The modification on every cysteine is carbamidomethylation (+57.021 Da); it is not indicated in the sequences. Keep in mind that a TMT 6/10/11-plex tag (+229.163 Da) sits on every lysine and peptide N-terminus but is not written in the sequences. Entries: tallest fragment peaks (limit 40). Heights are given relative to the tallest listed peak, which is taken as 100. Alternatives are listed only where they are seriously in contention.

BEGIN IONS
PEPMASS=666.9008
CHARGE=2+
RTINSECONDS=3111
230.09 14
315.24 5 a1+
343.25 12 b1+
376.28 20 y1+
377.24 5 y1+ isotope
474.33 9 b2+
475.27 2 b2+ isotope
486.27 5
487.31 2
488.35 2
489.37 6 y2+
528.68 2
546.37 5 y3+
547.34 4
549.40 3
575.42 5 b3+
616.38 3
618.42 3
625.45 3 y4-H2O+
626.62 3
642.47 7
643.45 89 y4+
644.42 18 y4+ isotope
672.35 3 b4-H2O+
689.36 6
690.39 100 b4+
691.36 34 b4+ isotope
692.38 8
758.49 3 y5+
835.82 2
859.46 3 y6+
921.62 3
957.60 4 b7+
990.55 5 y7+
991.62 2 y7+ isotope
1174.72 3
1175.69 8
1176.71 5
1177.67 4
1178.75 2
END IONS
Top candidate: LMTDPGIK
Confidence: 99%
Next best: none
Modified residues: only the fixed ones; Chemical formula: C54[13C]8H107N11[15N]2O16S; Precursor error: -1.4 ppm; Bond coverage: 7 of 7; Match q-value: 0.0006; Taxon: Pelagomonas calceolata; Stretches of unproven order: none

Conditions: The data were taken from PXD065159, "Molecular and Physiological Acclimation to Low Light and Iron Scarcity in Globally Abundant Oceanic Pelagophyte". In terms of species, the sample is from Pelagomonas calceolata. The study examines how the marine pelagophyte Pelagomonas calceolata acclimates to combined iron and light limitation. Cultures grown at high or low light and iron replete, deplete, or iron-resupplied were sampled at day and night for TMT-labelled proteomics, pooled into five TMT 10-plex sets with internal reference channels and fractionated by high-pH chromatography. Proteins were digested with trypsin. Instrument = LTQ Orbitrap Velos; fragmentation = CID. Fragment tolerance: 0.5 m/z.